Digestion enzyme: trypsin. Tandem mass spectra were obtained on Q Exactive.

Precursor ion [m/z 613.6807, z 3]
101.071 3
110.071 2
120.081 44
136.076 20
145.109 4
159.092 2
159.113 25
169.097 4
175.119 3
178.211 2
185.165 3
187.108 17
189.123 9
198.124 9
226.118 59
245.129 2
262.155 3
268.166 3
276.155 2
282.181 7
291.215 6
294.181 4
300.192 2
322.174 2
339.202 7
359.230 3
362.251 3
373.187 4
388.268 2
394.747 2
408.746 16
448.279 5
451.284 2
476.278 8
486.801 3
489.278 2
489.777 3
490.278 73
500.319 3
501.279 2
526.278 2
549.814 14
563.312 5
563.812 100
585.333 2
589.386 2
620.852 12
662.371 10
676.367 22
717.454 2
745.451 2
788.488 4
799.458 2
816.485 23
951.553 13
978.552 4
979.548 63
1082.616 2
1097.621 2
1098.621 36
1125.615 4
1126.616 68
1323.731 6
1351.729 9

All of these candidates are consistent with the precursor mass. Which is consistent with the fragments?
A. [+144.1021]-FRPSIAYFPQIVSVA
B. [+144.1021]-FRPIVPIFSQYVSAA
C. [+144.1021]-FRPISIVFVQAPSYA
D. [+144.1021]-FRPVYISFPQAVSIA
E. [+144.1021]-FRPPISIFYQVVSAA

A
b and y ions matched: 12 for A, 1 for B, 2 for C, 1 for D and 1 for E.

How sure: 0.99
Annotated peaks:
immonium Q	101.071
immonium F	120.081
immonium Y	136.076
whole tag	145.109
internal VS-28	159.113
internal VS-18	169.097
internal VS	187.108
y2	189.123
internal PQ-28	198.124
internal PQ	226.118
internal FP	245.129
y3	276.155
internal IVS-18	282.181
internal IVS	300.192
internal PQI	339.202
internal FPQ	373.187
b6(2+)	408.746
b2	448.279
b7(2+)	490.278
b8(2+)	563.812
b10(2+)	676.367
a5	717.454
b5	745.451
a6	788.488
b6-17	799.458
b6	816.485
a7	951.553
b7	979.548
a8	1098.621
b8	1126.616
a10	1323.731
b10	1351.729